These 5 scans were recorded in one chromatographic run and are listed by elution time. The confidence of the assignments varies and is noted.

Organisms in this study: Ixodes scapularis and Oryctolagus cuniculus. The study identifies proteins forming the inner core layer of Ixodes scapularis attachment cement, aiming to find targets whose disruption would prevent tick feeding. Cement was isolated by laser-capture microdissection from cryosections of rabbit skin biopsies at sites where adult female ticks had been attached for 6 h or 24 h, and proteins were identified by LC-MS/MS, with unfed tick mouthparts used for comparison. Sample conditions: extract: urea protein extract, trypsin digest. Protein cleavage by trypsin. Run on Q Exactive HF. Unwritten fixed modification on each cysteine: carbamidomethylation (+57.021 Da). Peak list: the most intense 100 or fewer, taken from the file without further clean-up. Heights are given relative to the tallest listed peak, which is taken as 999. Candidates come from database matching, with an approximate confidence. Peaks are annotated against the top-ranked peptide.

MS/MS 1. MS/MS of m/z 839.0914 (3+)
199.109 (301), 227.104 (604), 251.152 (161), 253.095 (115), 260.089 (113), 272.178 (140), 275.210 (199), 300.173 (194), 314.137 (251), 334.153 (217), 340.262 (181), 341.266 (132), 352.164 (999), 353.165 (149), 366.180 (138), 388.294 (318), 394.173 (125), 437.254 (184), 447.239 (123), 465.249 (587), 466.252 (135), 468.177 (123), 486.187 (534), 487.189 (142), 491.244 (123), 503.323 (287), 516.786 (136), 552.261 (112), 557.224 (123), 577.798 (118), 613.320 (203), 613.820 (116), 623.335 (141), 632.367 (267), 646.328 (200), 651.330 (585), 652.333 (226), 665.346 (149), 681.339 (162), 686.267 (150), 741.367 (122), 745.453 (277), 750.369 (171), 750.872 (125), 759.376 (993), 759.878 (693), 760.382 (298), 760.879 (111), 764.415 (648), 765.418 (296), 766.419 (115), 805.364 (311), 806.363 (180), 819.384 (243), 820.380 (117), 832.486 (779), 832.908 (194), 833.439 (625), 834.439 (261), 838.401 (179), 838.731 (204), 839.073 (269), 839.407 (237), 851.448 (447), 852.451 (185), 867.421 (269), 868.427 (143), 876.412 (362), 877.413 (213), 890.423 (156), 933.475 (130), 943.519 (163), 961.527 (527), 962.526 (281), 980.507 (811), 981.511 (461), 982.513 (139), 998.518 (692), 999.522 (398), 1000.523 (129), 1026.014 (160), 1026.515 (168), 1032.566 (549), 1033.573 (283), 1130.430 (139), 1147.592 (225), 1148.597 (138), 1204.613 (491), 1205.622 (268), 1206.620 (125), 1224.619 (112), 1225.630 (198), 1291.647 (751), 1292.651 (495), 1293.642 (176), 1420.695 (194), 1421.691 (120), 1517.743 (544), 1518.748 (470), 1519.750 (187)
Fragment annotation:
mz,ion
491.244,y4
805.364,y7
876.412,y8
681.339,y13^2
577.798,b9^2
1225.630,b10
613.320,b10^2
833.439,precursor-NH3^3
613.820,b10^2 13C
806.363,y7 13C
877.413,y8 13C
Putative peptide: RPVWVN(+0.98)CQLALSTLAGQEGCVR
Match confidence: possible, 45%
Could also be: anything else (possible, 55%)

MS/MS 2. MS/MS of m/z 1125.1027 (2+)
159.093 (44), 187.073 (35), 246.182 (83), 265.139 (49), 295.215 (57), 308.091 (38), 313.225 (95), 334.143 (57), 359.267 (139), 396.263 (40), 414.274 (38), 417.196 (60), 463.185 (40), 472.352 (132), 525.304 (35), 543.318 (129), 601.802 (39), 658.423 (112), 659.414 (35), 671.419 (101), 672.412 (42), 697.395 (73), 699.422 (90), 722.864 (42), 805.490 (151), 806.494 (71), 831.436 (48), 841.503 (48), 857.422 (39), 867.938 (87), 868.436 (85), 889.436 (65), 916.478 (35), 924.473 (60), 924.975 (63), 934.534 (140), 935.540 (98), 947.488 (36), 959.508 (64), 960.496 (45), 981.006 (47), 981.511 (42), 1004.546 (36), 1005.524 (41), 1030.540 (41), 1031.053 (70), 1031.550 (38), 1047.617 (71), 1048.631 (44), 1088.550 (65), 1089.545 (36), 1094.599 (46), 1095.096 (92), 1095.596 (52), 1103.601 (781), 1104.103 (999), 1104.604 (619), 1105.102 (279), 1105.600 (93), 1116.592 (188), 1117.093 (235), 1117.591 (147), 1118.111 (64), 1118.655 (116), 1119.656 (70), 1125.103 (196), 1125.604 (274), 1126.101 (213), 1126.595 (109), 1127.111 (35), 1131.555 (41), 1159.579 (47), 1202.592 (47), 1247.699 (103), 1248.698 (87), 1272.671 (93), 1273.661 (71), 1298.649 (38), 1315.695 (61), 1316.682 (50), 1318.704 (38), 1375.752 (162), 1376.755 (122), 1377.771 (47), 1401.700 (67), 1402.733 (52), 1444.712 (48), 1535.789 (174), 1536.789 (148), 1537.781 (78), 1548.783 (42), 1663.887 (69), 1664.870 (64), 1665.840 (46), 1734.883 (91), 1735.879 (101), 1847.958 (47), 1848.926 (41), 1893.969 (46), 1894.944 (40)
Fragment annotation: no ion series assigned
Putative peptide: no reliable match

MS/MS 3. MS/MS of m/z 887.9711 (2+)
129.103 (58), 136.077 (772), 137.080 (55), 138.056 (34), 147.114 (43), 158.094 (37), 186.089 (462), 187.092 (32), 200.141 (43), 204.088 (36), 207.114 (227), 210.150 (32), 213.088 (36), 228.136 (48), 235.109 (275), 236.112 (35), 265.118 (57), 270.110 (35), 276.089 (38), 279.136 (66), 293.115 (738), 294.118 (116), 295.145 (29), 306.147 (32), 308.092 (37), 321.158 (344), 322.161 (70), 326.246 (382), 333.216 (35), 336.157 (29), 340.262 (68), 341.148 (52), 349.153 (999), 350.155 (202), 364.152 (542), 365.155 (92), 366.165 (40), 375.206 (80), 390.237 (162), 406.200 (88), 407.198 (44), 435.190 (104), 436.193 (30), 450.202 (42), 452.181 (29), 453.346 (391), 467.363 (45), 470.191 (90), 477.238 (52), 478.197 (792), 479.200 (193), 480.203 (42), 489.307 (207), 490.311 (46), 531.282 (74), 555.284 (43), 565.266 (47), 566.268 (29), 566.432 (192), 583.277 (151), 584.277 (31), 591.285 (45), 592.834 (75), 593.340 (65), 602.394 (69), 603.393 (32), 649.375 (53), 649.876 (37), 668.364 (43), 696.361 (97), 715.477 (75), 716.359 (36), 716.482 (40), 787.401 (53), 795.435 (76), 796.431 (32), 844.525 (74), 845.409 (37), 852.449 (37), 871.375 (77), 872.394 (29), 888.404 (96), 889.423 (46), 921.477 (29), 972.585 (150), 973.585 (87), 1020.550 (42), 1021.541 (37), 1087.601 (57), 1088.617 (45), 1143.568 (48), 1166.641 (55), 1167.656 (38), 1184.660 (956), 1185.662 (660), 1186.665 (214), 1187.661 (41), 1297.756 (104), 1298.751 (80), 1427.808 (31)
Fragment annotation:
mz,ion
147.114,y1
333.216,y3
390.237,y4
489.307,y5
602.394,y6
715.477,y7
844.525,y8
972.585,y10
1087.601,y11
1184.660,y12
592.834,y12^2
1297.756,y13
649.375,y13^2
795.435,y15^2
186.089,b2
349.153,b3
478.197,b4
591.285,b5
129.103,y1-H2O
1166.641,y12-H2O
158.094,a2
321.158,a3
450.202,a4
207.114,int. AY-CO
213.088,int. PD
235.109,int. AY
265.118,int. YE-CO
270.110,int. PDG
293.115,int. YE
326.246,int. LLV
341.148,int. PDGA
364.152,int. AYE
406.200,int. YEL
470.191,int. PDGAE
477.238,int. AYEL
583.277,int. PDGAEL
136.077,Y immonium
137.080,Y immonium 13C
187.092,b2 13C
236.112,int. AY 13C
294.118,int. YE 13C
322.161,a3 13C
350.155,b3 13C
365.155,int. AYE 13C
479.200,b4 13C
480.203,b4 13C2
490.311,y5 13C
584.277,int. PDGAEL 13C
593.340,y12^2 13C
603.393,y6 13C
649.876,y13^2 13C
716.482,y7 13C
973.585,y10 13C
1185.662,y12 13C
1186.665,y12 13C2
1187.661,y12 13C3
1298.751,y13 13C
Putative peptide: (+43.01)-AAYELPDGAELLVGSVK
Match confidence: probable, 90%
Could also be: n/a
Source protein: Cuticular protein, putative (8023872, B7P321)
Position in protein: 22-38

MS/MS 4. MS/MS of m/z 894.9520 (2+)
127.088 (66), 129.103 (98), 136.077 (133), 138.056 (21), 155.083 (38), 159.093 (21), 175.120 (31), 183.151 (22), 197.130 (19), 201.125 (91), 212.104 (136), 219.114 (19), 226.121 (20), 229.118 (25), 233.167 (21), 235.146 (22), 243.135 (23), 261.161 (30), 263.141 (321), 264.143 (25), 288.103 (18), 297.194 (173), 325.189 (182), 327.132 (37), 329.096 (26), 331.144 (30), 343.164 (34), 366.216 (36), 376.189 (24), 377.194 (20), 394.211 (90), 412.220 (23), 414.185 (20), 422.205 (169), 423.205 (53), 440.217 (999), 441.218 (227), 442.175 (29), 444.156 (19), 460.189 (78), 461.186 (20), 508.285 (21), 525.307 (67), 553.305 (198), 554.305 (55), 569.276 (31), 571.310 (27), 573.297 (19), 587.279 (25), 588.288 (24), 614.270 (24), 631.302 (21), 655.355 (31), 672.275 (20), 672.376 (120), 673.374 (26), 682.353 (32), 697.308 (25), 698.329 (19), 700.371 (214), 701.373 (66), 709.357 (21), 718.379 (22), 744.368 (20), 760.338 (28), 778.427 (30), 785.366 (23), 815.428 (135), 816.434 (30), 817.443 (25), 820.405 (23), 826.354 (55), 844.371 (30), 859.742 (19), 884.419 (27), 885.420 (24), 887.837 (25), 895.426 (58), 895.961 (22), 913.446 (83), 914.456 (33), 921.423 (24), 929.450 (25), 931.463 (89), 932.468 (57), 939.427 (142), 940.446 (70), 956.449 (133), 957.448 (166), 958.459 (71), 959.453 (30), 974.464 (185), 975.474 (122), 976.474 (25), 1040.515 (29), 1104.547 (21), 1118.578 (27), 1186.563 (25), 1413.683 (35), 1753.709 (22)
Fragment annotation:
mz,ion
263.141,y2
718.379,y7
815.428,y8
461.186,b3
631.302,b5
760.338,b6
974.464,b8
1413.683,b13
700.371,y7-H2O
444.156,b3-NH3
614.270,b5-NH3
844.371,b7-NH3
956.449,b8-H2O
957.448,b8-NH3
698.329,b13-H2O^2
212.104,int. PGG
325.189,int. LPGG
331.144,int. CGL
343.164,int. GGID
376.189,int. DLF
440.217,int. PGGID
460.189,int. ECGL
553.305,int. PGGIDL
264.143,y2 13C
441.218,int. PGGID 13C
554.305,int. PGGIDL 13C
701.373,y7-H2O 13C
816.434,y8 13C
817.443,y8 13C2
958.459,b8-NH3 13C
975.474,b8 13C
976.474,b8 13C2
Putative peptide: (+43.01)-KECGLETLPGGIDLFP
Match confidence: unlikely, 20%
Could also be: K(+43.01)ECGLETLPGGIDLFP (unlikely, 15%); anything else (likely, 65%)
These differ only in where the modification sits.

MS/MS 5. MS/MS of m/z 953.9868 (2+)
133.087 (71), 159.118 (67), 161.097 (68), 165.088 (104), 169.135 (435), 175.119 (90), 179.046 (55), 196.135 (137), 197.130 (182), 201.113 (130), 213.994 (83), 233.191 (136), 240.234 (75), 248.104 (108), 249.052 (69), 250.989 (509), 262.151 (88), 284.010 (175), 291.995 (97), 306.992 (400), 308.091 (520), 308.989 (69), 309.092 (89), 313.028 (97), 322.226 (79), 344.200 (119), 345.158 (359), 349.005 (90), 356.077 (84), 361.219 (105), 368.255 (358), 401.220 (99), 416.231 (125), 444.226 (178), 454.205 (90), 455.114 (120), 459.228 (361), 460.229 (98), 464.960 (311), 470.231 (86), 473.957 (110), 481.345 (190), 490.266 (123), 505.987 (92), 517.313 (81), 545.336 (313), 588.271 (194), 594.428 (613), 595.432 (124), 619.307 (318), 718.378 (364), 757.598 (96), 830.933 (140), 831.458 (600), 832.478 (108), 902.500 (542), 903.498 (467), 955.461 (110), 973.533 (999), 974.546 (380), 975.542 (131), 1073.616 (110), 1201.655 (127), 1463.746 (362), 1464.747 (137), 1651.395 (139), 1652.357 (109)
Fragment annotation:
mz,ion
175.119,y1
262.151,y2
361.219,y3
490.266,y4
619.307,y5
718.378,y6
831.458,y7
902.500,y8
973.533,y9
1201.655,y11
1463.746,y13
248.104,b2
345.158,b3
444.226,b4
344.200,y3-NH3
416.231,a4
459.228,int. PVFD
588.271,int. PVFDE
460.229,int. PVFD 13C
903.498,y8 13C
1464.747,y13 13C
Putative peptide: (+43.01)-GFPVFDEVAALVEEVSR
Match confidence: probable, 90%
Could also be: n/a